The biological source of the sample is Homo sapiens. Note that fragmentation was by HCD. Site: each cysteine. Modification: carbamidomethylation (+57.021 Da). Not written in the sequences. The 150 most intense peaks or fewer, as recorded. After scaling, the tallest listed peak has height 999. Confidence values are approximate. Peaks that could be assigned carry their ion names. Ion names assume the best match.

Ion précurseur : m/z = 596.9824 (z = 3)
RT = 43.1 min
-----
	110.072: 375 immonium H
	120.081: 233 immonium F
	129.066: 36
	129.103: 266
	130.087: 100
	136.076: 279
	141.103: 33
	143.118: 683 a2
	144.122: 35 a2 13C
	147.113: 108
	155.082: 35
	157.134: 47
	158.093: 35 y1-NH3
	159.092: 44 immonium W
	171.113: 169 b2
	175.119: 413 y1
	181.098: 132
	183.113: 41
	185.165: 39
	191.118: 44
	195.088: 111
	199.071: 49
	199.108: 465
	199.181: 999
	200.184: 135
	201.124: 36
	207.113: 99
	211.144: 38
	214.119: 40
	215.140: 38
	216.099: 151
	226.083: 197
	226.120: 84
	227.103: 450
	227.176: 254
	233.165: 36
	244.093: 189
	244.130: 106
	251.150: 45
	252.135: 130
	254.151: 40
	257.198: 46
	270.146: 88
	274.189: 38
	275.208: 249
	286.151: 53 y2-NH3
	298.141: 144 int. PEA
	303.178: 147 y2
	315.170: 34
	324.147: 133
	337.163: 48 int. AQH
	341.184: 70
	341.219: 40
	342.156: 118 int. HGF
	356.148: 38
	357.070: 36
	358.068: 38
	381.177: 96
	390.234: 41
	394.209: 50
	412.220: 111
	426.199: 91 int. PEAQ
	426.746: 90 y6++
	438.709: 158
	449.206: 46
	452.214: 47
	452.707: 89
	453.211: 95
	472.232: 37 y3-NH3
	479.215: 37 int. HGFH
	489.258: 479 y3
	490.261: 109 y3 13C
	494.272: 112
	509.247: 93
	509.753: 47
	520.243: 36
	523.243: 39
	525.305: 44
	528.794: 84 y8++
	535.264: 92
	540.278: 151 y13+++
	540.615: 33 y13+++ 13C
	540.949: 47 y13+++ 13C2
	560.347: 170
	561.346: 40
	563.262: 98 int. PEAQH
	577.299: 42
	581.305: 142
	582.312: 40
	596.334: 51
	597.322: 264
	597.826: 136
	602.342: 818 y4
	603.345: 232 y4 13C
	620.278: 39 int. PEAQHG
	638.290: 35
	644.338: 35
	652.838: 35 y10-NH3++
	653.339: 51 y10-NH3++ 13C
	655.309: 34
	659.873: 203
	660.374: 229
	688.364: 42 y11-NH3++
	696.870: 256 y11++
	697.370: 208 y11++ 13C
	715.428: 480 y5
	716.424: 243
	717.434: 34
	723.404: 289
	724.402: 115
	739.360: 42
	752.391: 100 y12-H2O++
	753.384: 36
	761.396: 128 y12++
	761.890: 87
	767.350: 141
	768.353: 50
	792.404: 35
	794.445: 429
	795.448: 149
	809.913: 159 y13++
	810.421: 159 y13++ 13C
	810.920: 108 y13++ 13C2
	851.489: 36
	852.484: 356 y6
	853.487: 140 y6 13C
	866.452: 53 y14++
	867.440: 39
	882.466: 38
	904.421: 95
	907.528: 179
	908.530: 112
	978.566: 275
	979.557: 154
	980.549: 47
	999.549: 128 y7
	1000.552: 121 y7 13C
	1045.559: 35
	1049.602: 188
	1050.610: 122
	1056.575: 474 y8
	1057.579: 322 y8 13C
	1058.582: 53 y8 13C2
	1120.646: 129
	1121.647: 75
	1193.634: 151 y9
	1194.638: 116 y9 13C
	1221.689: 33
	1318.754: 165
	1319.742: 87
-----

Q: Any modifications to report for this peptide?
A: None.

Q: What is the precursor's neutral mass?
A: 1787.925 Da, where the mass equals 3 times (m/z − 1.00728).

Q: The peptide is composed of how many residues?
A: Number of residues: 15.

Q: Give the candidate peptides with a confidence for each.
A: GLPEAQHGFHLLWQR
Conf.: 0.99